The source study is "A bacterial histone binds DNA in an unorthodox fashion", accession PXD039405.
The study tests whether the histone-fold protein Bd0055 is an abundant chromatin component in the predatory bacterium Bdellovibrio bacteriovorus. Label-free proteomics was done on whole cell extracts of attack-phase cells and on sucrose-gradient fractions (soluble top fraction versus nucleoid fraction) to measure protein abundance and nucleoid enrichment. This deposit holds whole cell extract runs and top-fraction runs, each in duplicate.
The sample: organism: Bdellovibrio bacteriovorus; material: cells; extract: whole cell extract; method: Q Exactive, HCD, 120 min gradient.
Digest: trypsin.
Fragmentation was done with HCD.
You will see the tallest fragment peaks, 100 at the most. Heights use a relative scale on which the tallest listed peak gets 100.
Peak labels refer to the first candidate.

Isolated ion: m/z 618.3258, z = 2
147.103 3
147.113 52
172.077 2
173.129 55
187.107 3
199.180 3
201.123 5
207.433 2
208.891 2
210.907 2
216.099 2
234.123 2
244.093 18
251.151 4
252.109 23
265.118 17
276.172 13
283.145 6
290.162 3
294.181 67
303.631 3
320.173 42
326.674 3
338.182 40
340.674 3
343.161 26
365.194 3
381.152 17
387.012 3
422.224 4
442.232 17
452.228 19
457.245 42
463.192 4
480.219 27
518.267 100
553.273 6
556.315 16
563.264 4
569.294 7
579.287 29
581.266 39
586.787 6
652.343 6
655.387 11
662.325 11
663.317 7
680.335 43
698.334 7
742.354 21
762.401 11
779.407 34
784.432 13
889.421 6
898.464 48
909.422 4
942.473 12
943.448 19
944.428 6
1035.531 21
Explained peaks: {"147.113": "y1", "294.181": "y2", "457.245": "y3", "556.315": "y4", "655.387": "y5", "784.432": "y6", "898.464": "y7", "1035.531": "y8", "518.267": "y8(2+)", "201.123": "b2", "338.182": "b3", "452.228": "b4", "581.266": "b5", "680.335": "b6", "340.674": "b6(2+)", "779.407": "b7", "942.473": "b8", "276.172": "y2-H2O", "320.173": "b3-H2O", "563.264": "b5-H2O", "662.325": "b6-H2O", "663.317": "b6-NH3", "173.129": "a2", "553.273": "a5", "652.343": "a6", "216.099": "int NE-CO", "244.093": "int NE", "251.151": "int LH", "252.109": "int HN", "343.161": "int NEV", "365.194": "int LHN", "381.152": "int HNE", "442.232": "int NEVV", "480.219": "int HNEV"}
Peptide: SLHNEVVYFK (0.99)
Mods: none | Monoisotopic mass: 1234.6346 Da | Mass error: +2.0 ppm | Matched intensity: 83% | Backbone bonds with an ion: 8 of 9 | From protein: DNA gyrase subunit B (gyrB, Q6MRR8) | Protein's organism: Bdellovibrio bacteriovorus | Neutral mass: 1234.637 Da